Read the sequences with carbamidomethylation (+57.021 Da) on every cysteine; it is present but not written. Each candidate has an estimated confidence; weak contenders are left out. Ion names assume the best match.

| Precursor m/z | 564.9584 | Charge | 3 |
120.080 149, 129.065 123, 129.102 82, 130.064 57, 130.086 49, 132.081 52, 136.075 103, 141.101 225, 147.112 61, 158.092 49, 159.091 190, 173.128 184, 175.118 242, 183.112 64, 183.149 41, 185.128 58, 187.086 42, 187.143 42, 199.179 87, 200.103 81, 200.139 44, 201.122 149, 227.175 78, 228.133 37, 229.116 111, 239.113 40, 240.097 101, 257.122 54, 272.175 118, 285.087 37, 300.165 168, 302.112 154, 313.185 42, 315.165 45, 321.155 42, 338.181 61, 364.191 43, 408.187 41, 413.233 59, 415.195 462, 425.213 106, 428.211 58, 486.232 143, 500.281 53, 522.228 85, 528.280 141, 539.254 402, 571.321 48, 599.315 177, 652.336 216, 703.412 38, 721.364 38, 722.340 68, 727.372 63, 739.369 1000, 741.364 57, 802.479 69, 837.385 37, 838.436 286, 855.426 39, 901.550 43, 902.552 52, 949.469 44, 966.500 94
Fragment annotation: 175.118 -> y1, 338.181 -> y2, 425.213 -> y3, 539.254 -> y4, 652.336 -> y5, 739.369 -> y6, 838.436 -> y7, 966.500 -> y8, 300.165 -> b2, 415.195 -> b3, 528.280 -> b4, 599.315 -> b5, 727.372 -> b6, 855.426 -> b7, 158.092 -> y1-NH3, 321.155 -> y2-NH3, 408.187 -> y3-NH3, 522.228 -> y4-NH3, 721.364 -> y6-H2O, 722.340 -> y6-NH3, 949.469 -> y8-NH3, 272.175 -> a2, 500.281 -> a4, 571.321 -> a5, 173.128 -> SL-CO internal, 183.112 -> SL-H2O internal, 185.128 -> LA internal, 200.103 -> AQ internal, 200.139 -> QV-CO internal, 201.122 -> SL internal, 228.133 -> QV internal, 229.116 -> DL internal, 257.122 -> QQ internal, 302.112 -> WD internal, 313.185 -> LAQ internal, 315.165 -> QVS internal, 428.211 -> DLAQ internal, 486.232 -> WDLA internal, 136.075 -> imm Y, 159.091 -> imm W
Peptide: IWDLAQQVSLNSYR
Confidence in the match: firm
Next best: n/a
Molecular formula: C76H117N21O23
Species: Mus musculus
Precursor neutral mass: 1691.853 Da
Order not fixed by the main ion series: I1-W2

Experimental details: The sample material stems from Mus musculus. Experimental condition: material: male germ cells; fraction: fraction 5. The proteins had been digested by trypsin. Acquisition: HCD on Q Exactive HF.